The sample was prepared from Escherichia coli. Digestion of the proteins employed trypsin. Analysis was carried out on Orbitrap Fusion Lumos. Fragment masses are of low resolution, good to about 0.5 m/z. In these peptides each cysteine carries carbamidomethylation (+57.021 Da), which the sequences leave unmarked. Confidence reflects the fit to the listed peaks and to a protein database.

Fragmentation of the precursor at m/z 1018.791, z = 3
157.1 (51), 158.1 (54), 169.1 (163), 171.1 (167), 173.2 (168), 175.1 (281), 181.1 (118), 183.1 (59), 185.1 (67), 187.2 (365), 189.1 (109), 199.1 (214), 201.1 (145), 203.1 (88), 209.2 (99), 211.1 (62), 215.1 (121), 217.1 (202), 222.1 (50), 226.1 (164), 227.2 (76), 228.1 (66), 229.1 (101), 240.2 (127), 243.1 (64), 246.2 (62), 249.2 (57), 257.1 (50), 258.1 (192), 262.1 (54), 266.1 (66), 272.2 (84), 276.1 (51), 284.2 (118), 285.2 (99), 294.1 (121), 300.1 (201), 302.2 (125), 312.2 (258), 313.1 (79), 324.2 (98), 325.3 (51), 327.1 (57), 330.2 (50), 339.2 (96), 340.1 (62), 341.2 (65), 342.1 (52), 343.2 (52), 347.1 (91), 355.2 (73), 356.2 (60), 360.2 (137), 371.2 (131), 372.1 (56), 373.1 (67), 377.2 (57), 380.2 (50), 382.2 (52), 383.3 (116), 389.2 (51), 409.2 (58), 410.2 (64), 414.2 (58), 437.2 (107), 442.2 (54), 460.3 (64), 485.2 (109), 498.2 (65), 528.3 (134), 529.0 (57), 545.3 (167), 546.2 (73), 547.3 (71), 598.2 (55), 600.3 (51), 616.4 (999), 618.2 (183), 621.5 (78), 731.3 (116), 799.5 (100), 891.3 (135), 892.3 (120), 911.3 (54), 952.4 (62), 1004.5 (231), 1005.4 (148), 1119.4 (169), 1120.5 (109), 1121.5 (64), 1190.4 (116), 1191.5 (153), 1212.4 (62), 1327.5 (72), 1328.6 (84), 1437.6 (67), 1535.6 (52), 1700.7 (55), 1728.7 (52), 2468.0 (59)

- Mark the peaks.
  * 175.1 = y1 +R
* 246.2 = y2 +A
* 377.2 = y3 +M
* 545.3 = y5 +PA
* 616.4 = y6 +A
* 731.3 = y7 +D
* 891.3 = y8 +C
* 1004.5 = y9 +I
* 1190.4 = y11 +AD
* 217.1 = b2 +ES
* 330.2 = b3 +L
* 201.1 = b4++ +A
* 409.2 = b8++
* 157.1 = y1-H2O
* 158.1 = y1-NH3
* 229.1 = y2-NH3
* 360.2 = y3-NH3
* 528.3 = y5-NH3
* 199.1 = b2-H2O
* 312.2 = b3-H2O
* 383.3 = b4-H2O
* 498.2 = b5-H2O
* 302.2 = a3
* 189.1 = a2 or y3++
* 1119.4 = y10 or y19++
* 546.2 = y5 isotope
* 1005.4 = y9 isotope

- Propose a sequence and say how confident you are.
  {"ESLADVSDSERYVFEHADICDAPAMAR": 0.99}

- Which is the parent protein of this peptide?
  dTDP-glucose 4,6-dehydratase 1 (rfbB, P37759), residues 41 to 67.